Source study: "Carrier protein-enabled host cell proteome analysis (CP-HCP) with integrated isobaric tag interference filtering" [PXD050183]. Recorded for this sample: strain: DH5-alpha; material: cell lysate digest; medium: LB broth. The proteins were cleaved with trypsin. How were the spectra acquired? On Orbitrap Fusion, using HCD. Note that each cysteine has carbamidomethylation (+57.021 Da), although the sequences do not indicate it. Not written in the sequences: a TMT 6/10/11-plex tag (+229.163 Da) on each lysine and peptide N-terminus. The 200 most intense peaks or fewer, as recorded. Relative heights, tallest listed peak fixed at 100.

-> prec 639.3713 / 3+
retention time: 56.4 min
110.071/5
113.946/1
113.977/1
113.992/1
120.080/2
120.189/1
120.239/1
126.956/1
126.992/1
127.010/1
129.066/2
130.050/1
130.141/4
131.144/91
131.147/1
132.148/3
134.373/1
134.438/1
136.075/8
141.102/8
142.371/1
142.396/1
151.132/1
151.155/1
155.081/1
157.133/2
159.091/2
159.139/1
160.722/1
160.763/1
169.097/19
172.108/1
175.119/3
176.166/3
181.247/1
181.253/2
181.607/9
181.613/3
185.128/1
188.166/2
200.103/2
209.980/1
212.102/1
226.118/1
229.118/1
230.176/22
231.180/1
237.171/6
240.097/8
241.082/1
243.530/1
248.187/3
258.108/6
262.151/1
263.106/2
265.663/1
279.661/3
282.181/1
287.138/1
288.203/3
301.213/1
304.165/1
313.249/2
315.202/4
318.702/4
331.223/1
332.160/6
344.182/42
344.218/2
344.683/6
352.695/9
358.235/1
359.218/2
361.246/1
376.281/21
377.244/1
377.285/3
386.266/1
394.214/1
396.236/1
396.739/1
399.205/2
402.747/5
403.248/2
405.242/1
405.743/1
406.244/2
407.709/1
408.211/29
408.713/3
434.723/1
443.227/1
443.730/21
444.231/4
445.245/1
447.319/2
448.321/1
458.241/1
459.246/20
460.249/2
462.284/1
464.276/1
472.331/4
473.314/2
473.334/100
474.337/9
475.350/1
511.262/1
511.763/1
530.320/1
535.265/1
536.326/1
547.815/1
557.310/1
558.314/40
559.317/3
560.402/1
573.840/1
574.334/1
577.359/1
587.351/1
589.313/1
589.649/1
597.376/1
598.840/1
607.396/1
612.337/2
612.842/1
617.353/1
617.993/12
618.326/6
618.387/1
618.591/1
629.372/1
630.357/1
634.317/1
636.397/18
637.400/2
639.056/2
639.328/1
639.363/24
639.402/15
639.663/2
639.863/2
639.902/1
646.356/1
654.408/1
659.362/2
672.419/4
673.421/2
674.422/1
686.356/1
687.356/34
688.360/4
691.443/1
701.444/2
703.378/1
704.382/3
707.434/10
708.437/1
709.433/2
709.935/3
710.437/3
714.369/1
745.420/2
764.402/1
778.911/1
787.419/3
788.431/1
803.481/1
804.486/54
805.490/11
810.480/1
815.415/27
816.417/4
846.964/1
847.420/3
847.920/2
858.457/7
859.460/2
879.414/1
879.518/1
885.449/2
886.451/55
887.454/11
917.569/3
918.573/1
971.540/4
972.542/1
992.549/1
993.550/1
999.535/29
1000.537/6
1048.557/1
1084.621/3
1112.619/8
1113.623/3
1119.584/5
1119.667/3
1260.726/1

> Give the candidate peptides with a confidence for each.
GGDVEQALLPAYPK (confident)

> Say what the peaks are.
130.141 -> reporter ion, 131.144 -> reporter ion, 131.147 -> reporter ion, 132.148 -> reporter ion+i, 136.075 -> Y immonium, 141.102 -> PA-CO internal, 169.097 -> PA internal, 172.108 -> QA-CO internal, 200.103 -> QA internal, 229.118 -> VE internal, 237.171 -> y2^2, 240.097 -> EQ-H2O internal, 258.108 -> EQ internal, 318.702 -> y3^2, 344.218 -> b2, 376.281 -> y1, 377.285 -> y1+i, 402.747 -> y5^2, 403.248 -> y5^2+i, 445.245 -> LPAY internal, 459.246 -> b3, 460.249 -> b3+i, 473.334 -> y2, 474.337 -> y2+i, 530.320 -> a4, 558.314 -> b4, 559.317 -> b4+i, 618.387 -> y3-H2O, 636.397 -> y3, 637.400 -> y3+i, 659.362 -> a5, 687.356 -> b5, 688.360 -> b5+i, 707.434 -> y4, 708.437 -> y4+i, 787.419 -> a6, 804.486 -> y5, 805.490 -> y5+i, 815.415 -> b6, 816.417 -> b6+i, 858.457 -> a7, 859.460 -> a7+i, 886.451 -> b7, 887.454 -> b7+i, 917.569 -> y6, 918.573 -> y6+i, 971.540 -> a8, 972.542 -> a8+i, 999.535 -> b8, 1000.537 -> b8+i, 1084.621 -> a9, 1112.619 -> b9, 1113.623 -> b9+i

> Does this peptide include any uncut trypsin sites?
None were missed.

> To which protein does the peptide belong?
Membrane protein insertase YidC (yidC, P65625), residues 76 to 89.